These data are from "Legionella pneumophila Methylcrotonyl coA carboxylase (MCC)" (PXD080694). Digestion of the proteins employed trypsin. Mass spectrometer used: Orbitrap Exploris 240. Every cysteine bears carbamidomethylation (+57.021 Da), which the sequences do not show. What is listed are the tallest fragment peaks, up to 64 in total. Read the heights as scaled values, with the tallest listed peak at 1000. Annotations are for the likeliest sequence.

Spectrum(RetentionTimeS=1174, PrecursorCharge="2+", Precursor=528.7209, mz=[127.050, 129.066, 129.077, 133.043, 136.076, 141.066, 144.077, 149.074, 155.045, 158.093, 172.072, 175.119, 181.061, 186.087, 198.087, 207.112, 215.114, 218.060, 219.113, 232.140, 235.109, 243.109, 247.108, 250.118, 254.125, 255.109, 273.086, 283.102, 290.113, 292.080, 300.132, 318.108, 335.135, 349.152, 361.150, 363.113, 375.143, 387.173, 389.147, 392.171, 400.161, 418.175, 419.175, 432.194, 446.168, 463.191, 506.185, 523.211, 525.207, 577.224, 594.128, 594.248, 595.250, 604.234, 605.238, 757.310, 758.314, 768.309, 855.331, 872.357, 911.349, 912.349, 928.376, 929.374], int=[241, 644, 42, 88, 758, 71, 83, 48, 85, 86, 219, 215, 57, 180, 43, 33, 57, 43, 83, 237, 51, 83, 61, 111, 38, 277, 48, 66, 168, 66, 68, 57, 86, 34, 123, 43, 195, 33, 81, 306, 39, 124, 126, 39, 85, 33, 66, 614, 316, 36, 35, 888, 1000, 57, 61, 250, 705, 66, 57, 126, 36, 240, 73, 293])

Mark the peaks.
b_2 (129.066); Imm-C(cam) (133.043); Imm-Y (136.076); GN-CO internal (144.077); a_3 (158.093); GN internal (172.072); y_1 (175.119); b_3 (186.087); YA-CO internal (207.112); y_2-NH3 (215.114); CG internal (218.060); y_2 (232.140); YA internal (235.109); AGN internal (243.109); b_4-NH3 (283.102); MC internal (292.080); b_4 (300.132); GNY internal (335.135); NYA internal (349.152); AMC internal (363.113); y_3-NH3 (375.143); y_3 (392.171); b_5-NH3 (446.168); b_5 (463.191); y_4-NH3 (506.185); y_4 (523.211); y_5-NH3 (577.224); y_5 (594.248); y_6 (757.310); y_8-NH3 (911.349); y_8 (928.376)

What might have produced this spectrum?
GAGNYAMCGR
Probability correct: 99%